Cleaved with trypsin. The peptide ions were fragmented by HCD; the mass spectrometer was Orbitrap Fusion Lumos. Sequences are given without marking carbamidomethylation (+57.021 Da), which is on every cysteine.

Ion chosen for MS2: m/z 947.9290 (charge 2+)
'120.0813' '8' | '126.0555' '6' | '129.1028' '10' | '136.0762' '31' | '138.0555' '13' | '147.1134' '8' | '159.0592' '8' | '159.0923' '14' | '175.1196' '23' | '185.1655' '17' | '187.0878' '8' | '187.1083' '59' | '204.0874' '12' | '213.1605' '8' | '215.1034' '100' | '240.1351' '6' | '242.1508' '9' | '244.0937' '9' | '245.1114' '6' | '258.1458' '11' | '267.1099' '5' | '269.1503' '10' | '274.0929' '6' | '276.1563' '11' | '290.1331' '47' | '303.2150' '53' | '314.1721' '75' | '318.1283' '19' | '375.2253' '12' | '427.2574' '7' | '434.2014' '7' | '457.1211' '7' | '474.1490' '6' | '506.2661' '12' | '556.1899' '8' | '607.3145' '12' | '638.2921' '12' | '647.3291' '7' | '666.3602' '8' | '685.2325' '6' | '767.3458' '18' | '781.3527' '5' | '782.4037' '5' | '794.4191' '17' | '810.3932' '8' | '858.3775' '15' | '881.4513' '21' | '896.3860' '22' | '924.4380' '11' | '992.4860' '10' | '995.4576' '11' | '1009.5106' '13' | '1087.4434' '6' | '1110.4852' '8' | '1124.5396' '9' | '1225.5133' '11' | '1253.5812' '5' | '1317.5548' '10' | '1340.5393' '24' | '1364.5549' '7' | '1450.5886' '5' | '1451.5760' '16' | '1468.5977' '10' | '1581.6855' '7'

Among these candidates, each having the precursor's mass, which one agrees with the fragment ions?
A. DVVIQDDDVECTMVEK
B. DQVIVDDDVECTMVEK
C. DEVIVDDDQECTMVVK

A
b and y ions matched in the spectrum: 16 for A, 12 for B and 1 for C.

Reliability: near certain
Assignments: 129.1028 [y_1-18]; 147.1134 [y_1]; 185.1655 [int VI-28]; 187.1083 [a_2]; 213.1605 [int VI]; 215.1034 [b_2]; 242.1508 [int IQ]; 244.0937 [int QD]; 258.1458 [y_2-18]; 276.1563 [y_2]; 314.1721 [b_3]; 375.2253 [y_3]; 427.2574 [b_4]; 474.1490 [int QDDD]; 506.2661 [y_4]; 607.3145 [y_5]; 767.3458 [y_6]; 896.3860 [y_7]; 995.4576 [y_8]; 1110.4852 [y_9]; 1225.5133 [y_10]; 1340.5393 [y_11]; 1450.5886 [y_12-18]; 1451.5760 [y_12-17]; 1468.5977 [y_12]; 1581.6855 [y_13]